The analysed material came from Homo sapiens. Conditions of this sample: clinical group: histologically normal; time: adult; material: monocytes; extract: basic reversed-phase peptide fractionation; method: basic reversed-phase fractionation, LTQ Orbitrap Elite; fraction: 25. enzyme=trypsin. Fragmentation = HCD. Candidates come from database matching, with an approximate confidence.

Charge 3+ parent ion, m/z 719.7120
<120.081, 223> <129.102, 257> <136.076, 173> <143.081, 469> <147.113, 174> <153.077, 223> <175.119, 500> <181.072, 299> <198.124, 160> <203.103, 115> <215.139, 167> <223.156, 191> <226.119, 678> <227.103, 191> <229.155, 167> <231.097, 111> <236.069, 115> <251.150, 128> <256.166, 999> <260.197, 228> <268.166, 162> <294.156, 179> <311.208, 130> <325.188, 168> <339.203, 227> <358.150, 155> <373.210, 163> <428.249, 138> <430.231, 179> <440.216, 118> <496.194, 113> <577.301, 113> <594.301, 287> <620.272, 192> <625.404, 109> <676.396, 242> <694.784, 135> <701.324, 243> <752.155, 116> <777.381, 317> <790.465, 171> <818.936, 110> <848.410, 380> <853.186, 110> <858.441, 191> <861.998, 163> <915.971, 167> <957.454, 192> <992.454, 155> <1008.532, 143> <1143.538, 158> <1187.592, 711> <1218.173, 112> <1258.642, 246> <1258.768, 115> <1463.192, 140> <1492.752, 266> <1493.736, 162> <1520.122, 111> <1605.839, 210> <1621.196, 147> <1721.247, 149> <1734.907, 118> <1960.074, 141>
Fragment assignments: 120.081 = immonium F, 129.102 = y(1)-18, 143.081 = b(1), 147.113 = y(1), 256.166 = b(2), 339.203 = internal PQI, 594.301 = y(10)^2+, 777.381 = y(6), 848.410 = y(7), 858.441 = y(15)-18^2+, 915.971 = y(16)^2+, 1187.592 = y(10), 1258.642 = y(11), 1492.752 = y(13), 1605.839 = y(14)
Leading candidate: [+43.0058]-VLAPQISFAPEIASEEERK - 0.99
Modified residues: carbamylation on the N-terminus | Theoretical neutral mass: 2156.1113 Da | Precursor error: +1.3 ppm | Bonds covered: 10 of 18 | From protein: Ribosyldihydronicotinamide dehydrogenase [quinone] (NQO2, P16083) | Location: 184-202 | Residues the ladder does not order: P4-Q5, S7-F8, P10-I12, S14-R18